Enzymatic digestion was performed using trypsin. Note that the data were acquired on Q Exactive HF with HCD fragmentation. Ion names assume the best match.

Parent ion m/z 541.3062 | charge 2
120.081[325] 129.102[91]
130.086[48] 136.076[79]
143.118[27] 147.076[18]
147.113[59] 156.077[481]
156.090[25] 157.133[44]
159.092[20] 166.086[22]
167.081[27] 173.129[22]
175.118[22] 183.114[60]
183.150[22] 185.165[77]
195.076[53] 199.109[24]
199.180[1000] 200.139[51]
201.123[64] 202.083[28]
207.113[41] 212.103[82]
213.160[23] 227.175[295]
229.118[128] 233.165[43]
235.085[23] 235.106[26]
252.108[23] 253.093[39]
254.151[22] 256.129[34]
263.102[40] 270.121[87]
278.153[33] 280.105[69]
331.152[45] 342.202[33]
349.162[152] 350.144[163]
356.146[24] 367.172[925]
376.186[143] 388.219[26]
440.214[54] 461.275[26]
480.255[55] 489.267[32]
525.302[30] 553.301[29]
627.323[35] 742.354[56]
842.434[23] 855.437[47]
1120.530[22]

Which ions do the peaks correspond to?
156.077 -> y1; 270.121 -> y2; 367.172 -> y3; 480.255 -> y4; 627.323 -> y5; 742.354 -> y6; 855.437 -> y7; 227.175 -> b2; 252.108 -> y2-H2O; 253.093 -> y2-NH3; 349.162 -> y3-H2O; 350.144 -> y3-NH3; 199.180 -> a2; 201.123 -> int ID-CO; 212.103 -> int PN; 229.118 -> int ID; 235.106 -> int DF-CO; 263.102 -> int DF; 342.202 -> int IID; 376.186 -> int IDF; 489.267 -> int IIDF; 120.081 -> imm F

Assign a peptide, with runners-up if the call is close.
LIIDFIPNH (very high)

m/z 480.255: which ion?
For m/z 480.255, the assignment is y4: the last 4 residues (IPNH), charge 1+.

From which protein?
Amino acid transporter heavy chain SLC3A1 (Slc3a1, Q91WV7), residues 206 to 214.

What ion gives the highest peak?
m/z 199.180 is assigned as a2, that is, the first 2 residues (LI), charge 1+, minus CO.

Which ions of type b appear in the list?
b2.